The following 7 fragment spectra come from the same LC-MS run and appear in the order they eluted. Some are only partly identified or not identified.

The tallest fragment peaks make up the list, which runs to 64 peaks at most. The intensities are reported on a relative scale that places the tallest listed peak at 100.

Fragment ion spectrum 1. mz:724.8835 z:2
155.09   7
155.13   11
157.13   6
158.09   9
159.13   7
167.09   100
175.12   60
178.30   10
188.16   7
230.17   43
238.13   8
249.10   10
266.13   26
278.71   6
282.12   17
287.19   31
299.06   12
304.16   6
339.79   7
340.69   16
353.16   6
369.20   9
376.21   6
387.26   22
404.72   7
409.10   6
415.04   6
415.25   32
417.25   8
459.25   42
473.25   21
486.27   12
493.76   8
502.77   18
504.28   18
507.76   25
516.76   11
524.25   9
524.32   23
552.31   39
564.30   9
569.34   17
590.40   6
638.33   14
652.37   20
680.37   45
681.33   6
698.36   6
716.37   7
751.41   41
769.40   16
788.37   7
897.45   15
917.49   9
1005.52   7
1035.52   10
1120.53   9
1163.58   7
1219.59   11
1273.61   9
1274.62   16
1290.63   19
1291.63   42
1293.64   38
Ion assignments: 175.12 = y1 +R, 304.16 = y2 +E, 417.25 = y3 +L, 504.28 = y4 +S, 698.36 = y5 +H[Carbamidomethyl], 769.40 = y6 +A, 897.45 = y7 +Q, 287.19 = b1 +[TMT6plex]-G, 415.25 = b2 +Q, 552.31 = b3 +H, 680.37 = b4 +Q, 751.41 = b5 +A, 376.21 = b5^2, 473.25 = b6^2 +H[Carbamidomethyl], 516.76 = b7^2 +S, 158.09 = y1-NH3, 486.27 = y4-H2O, 681.33 = y5-NH3, 507.76 = b7-H2O^2, 564.30 = b8-H2O^2, 387.26 = a2, 524.32 = a3, 652.37 = a4, 716.37 = prec-NH3^2, 238.13 = internal QH-CO, 266.13 = internal QH, 282.12 = internal H[Carbamidomethyl]S, 353.16 = internal AH[Carbamidomethyl]S, 524.25 = internal H[Carbamidomethyl]SLE, 230.17 = cleaved tag
First choice: [TMT6plex]-GQHQAH[Carbamidomethyl]SLER (confidence 0.90)
Error: +2.9 ppm | Explained intensity: 54% | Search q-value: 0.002 | Observed mass: 1447.752 Da

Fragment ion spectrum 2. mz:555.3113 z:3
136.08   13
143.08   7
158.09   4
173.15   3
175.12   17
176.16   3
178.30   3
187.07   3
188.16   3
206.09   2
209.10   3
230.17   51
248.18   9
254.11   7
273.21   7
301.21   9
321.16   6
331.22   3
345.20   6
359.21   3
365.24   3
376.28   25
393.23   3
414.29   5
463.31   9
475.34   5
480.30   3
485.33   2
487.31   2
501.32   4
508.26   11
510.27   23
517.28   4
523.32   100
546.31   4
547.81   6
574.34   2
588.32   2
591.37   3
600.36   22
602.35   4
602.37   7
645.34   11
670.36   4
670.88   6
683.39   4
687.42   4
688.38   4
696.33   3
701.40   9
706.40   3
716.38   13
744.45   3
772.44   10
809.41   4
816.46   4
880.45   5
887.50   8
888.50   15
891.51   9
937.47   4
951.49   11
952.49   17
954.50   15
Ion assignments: 376.28 = y1 +K[TMT6plex], 463.31 = y2 +S, 591.37 = y3 +Q, 517.28 = b3 +[TMT6plex]-SAE, 588.32 = b4 +A, 645.34 = b5 +G, 716.38 = b6 +A, 574.34 = y3-NH3, 688.38 = a6, 230.17 = cleaved tag
First choice: [TMT6plex]-SAEAGAVGEAQSK[TMT6plex] isolated at M+1 (confidence 0.85)
Explained intensity: 22% | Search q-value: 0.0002 | Observed mass: 1662.912 Da (M+1 peak)

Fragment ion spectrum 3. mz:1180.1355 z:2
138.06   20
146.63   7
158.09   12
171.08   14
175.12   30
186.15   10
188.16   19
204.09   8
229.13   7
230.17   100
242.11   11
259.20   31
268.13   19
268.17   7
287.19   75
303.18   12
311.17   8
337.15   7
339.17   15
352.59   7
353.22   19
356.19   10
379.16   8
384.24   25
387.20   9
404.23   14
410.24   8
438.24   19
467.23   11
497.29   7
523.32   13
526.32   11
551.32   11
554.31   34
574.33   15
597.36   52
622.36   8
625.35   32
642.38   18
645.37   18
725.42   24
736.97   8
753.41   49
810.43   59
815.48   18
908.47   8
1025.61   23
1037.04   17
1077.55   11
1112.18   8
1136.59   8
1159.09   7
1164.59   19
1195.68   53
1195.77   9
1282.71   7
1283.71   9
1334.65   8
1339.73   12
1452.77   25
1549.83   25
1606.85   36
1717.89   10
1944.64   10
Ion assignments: 175.12 = y1 +R, 303.18 = y3 +GA, 404.23 = y4 +T, 574.33 = y6 +GL, 645.37 = y7 +A, 815.48 = y9 +GI, 1025.61 = y11 +PL, 1195.68 = y13 +P[Oxidation]G, 1282.71 = y14 +S, 1339.73 = y15 +G, 1452.77 = y16 +P[Oxidation], 1549.83 = y17 +P, 1606.85 = y18 +G, 1037.04 = y23^2, 287.19 = b1 +[TMT6plex]-G, 384.24 = b2 +P, 497.29 = b3 +P[Oxidation], 554.31 = b4 +G, 625.35 = b5 +A, 753.41 = b6 +Q, 810.43 = b7 +G, 1077.55 = b10 +PP[Oxidation]G, 1164.59 = b11 +S, 1334.65 = b13 +P[Oxidation]G, 158.09 = y1-NH3, 229.13 = y2-NH3, 387.20 = y4-NH3, 1717.89 = y19-NH3, 259.20 = a1, 526.32 = a4, 597.36 = a5, 725.42 = a6, 1136.59 = a11, 171.08 = internal P[Oxidation]G, 242.11 = internal P[Oxidation]GA, 268.13 = internal PP[Oxidation]G, 268.17 = internal GPL, 339.17 = internal PP[Oxidation]GA, 438.24 = internal P[Oxidation]GPLG, 467.23 = internal PP[Oxidation]GAQ, 551.32 = internal P[Oxidation]GPLGI, 230.17 = cleaved tag, 1283.71 = y14 M+1
First choice: [TMT6plex]-GPP[Oxidation]GAQGPP[Oxidation]GSP[Oxidation]GPLGIAGLTGAR (confidence 0.75)
Observed mass: 2358.256 Da

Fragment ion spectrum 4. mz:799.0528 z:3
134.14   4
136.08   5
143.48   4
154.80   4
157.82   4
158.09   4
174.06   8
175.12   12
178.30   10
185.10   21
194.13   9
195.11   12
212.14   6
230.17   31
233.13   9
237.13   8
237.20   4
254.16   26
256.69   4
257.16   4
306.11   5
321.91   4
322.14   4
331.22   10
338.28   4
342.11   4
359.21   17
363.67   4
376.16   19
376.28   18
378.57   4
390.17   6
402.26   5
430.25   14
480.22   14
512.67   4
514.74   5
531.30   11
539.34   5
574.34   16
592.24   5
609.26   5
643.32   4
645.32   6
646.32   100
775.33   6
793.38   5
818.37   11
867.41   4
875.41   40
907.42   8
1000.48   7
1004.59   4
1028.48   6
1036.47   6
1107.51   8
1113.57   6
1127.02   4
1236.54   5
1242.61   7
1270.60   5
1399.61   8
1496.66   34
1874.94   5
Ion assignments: 175.12 = y1 +R, 480.22 = y3 +SW[Dioxidation], 609.26 = y4 +E, 793.38 = y6 +AI, 907.42 = y7 +N, 1036.47 = y8 +E, 1107.51 = y9 +A, 1236.54 = y10 +E, 1399.61 = y11 +Y, 1496.66 = y12 +P, 875.41 = y14^2 +PR, 359.21 = b1 +[TMT6plex]-E, 430.25 = b2 +A, 531.30 = b3 +T, 646.32 = b4 +D, 158.09 = y1-NH3, 376.16 = y2-NH3, 592.24 = y4-NH3, 818.37 = y13-NH3^2, 331.22 = a1, 402.26 = a2, 254.16 = internal PR, 306.11 = internal SW[Dioxidation], 390.17 = internal PYE, 643.32 = internal PRPYE, 136.08 = immonium Y, 230.17 = cleaved tag
First choice: [TMT6plex]-EATDPRPYEAENAIESW[Dioxidation]R (confidence 0.90)
Error: +3.1 ppm | Explained intensity: 63% | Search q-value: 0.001 | Observed mass: 2394.137 Da

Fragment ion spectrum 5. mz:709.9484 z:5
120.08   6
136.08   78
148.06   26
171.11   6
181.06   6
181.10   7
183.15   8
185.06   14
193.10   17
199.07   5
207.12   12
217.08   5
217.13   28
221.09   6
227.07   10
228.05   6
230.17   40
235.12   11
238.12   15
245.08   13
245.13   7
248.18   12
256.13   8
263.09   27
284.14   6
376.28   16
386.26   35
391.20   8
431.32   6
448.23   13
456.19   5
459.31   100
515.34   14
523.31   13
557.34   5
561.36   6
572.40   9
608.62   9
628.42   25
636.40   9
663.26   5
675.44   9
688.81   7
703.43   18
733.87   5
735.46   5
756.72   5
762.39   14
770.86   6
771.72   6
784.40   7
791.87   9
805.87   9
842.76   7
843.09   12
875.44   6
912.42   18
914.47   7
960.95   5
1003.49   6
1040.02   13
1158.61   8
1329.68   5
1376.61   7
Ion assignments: 148.06 = y1 +E, 263.09 = y2 +D, 459.31 = b2 +TK[TMT6plex], 703.43 = b4 +PF, 1158.61 = b8, 1329.68 = b10 +GN, 733.87 = b11^2 +H, 784.40 = b12^2 +T, 914.47 = b14^2 +LF, 1040.02 = b16^2 +HN, 771.72 = b18^3 +PH, 842.76 = b20^3 +VN, 245.08 = y2-H2O, 431.32 = a2, 675.44 = a4, 238.12 = internal PTG-H2O, 256.13 = internal PTG, 448.23 = internal NPHV, 456.19 = internal PWGD, 663.26 = internal PTGYED, 120.08 = immonium F, 136.08 = immonium Y, 230.17 = cleaved tag, 843.09 = b20^3 M+1
First choice: TK[TMT6plex]PFPWGDGNHTLFHNPHVNPLPTGYEDE (confidence 0.90)
Error: +1.5 ppm | Explained intensity: 52% | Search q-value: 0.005 | Observed mass: 3544.706 Da

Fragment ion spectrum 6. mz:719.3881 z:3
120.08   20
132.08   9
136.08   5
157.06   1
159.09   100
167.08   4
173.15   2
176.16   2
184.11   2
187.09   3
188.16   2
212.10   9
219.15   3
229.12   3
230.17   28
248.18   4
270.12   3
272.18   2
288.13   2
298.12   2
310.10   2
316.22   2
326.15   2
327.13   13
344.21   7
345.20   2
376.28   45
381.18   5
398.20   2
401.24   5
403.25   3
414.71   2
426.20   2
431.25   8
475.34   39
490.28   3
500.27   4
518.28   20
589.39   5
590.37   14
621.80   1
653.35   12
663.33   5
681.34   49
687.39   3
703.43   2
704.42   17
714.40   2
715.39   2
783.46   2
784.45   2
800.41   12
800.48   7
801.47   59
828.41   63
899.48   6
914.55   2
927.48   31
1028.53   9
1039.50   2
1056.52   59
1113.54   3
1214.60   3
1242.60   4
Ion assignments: 376.28 = y1 +K[TMT6plex], 475.34 = y2 +V, 590.37 = y3 +N[Deamidated], 704.42 = y4 +N, 801.47 = y5 +P, 401.24 = y5^2, 914.55 = y6 +I, 344.21 = b1 +[TMT6plex]-N, 431.25 = b2 +S, 518.28 = b3 +S, 681.34 = b4 +Y, 828.41 = b5 +F, 927.48 = b6 +V, 1056.52 = b7 +E, 1242.60 = b8 +W, 687.39 = y4-NH3, 784.45 = y5-NH3, 500.27 = b3-H2O, 663.33 = b4-H2O, 1039.50 = b7-NH3, 316.22 = a1, 403.25 = a2, 490.28 = a3, 653.35 = a4, 800.41 = a5, 899.48 = a6, 1028.53 = a7, 1214.60 = a8, 184.11 = internal PN-CO, 212.10 = internal PN, 229.12 = internal VE, 327.13 = internal PNN[Deamidated], 426.20 = internal PNN[Deamidated]V, 120.08 = immonium F, 136.08 = immonium Y, 159.09 = immonium W, 230.17 = cleaved tag
First choice: [TMT6plex]-NSSYFVEWIPNN[Deamidated]VK[TMT6plex] (confidence 0.90) or [TMT6plex]-NSSYFVEWIPN[Deamidated]NVK[TMT6plex] (confidence 0.10)
The doubt is over which residue is modified.
Error: +3.2 ppm | Explained intensity: 90% | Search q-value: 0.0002 | Observed mass: 2155.142 Da

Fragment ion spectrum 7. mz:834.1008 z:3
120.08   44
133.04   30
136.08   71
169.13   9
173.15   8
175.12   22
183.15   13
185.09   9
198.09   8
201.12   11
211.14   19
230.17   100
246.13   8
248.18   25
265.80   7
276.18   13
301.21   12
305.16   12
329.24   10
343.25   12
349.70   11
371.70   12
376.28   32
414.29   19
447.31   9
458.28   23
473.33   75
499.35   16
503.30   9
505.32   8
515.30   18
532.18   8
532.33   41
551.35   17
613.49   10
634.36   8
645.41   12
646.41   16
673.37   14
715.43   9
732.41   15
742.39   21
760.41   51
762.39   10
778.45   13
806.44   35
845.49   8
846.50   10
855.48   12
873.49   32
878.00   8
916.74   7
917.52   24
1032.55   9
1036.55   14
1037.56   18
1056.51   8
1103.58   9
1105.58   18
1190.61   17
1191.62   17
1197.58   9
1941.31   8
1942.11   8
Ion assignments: 175.12 = y1 +R, 532.33 = y4 +PLF, 645.41 = y5 +L, 917.52 = y8 +GSQ, 1032.55 = y9 +D, 1103.58 = y10 +A, 1190.61 = y11 +S, 343.25 = b1 +[TMT6plex]-L, 458.28 = b2 +D, 673.37 = b4 +SQ, 760.41 = b5 +S, 873.49 = b6 +L, 1036.55 = b7 +Y, 305.16 = y2-NH3, 515.30 = y4-NH3, 742.39 = b5-H2O, 855.48 = b6-H2O, 732.41 = a5, 845.49 = a6, 120.08 = immonium F, 133.04 = immonium C(cam), 136.08 = immonium Y, 230.17 = cleaved tag, 646.41 = y5 M+1, 846.50 = a6 M+1, 1037.56 = b7 M+1, 1191.62 = y11 M+1
First choice: [TMT6plex]-LDSQSLYC[Carbamidomethyl]ISADGSQLPLFR isolated at M+1 (confidence 0.99)
Explained intensity: 56% | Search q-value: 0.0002 | Observed mass: 2499.281 Da (M+1 peak)

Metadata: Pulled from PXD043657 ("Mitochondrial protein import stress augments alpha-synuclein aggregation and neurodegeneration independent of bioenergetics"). The sample was obtained from Mus musculus. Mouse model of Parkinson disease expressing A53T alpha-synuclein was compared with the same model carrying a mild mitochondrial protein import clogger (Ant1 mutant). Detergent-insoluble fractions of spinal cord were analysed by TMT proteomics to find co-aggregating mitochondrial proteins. The sample: material: spinal cord, Triton X-100 insoluble fraction; extract: 0.5% Triton X-100 insoluble fraction. The peptides come from proteins digested with trypsin. The measurements were made on Orbitrap Fusion Lumos.